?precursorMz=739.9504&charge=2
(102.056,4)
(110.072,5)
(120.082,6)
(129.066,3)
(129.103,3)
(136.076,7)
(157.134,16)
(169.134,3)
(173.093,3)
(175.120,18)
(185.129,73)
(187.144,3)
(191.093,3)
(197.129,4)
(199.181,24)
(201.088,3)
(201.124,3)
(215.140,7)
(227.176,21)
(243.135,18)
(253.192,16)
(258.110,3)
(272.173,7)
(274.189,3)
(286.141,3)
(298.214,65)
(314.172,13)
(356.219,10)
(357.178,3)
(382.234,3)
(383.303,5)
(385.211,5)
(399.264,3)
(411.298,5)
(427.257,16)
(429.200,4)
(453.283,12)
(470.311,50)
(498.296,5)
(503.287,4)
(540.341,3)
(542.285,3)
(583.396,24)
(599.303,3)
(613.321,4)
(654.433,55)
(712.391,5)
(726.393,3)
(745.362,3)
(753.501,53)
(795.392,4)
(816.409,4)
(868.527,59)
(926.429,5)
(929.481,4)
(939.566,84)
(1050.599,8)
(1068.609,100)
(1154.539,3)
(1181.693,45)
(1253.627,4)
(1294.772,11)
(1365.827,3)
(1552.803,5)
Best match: IALLEADVALPVVR
Probability: 99%
Mods: none | Elemental formula: C68H119N17O19 | Share of listed intensity explained: 87% | Bond coverage: 12 of 13 | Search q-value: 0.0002 | Protein: Signal recognition particle protein (ffh, A0ABY3YXF2) | Observed mass: 1477.886 Da | Order taken from the database: P11-V12
Fragment annotation: 102.056 [imm E], 157.134 [a2], 169.134 [internal PV-CO], 173.093 [internal EA-CO], 175.120 [y1], 185.129 [b2], 197.129 [internal PV], 199.181 [internal LL-CO], 201.088 [internal EA], 215.140 [internal LE-CO], 227.176 [internal LL], 243.135 [internal LE], 274.189 [y2], 286.141 [internal ADV], 298.214 [b3], 314.172 [internal LEA], 356.219 [internal LLE], 357.178 [internal ADVA], 383.303 [a4], 411.298 [b4], 427.257 [internal ALLE], 429.200 [internal LEAD], 453.283 [y4-NH3], 470.311 [y4], 540.341 [b5], 583.396 [y5], 654.433 [y6], 753.501 [y7], 868.527 [y8], 939.566 [y9], 1050.599 [y10-H2O], 1068.609 [y10], 1181.693 [y11], 1294.772 [y12], 1365.827 [y13]

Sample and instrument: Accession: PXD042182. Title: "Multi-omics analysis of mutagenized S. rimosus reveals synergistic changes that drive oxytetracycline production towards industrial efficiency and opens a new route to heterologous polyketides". Sample from Streptomyces rimosus subsp. rimosus. Conditions of this sample: material: cells. The proteins underwent trypsin digestion. The mass spectrometer used for acquisition was Q Exactive HF. Peaks come from MaxQuant's processed lists, in which most multiply charged fragments are given as 1+.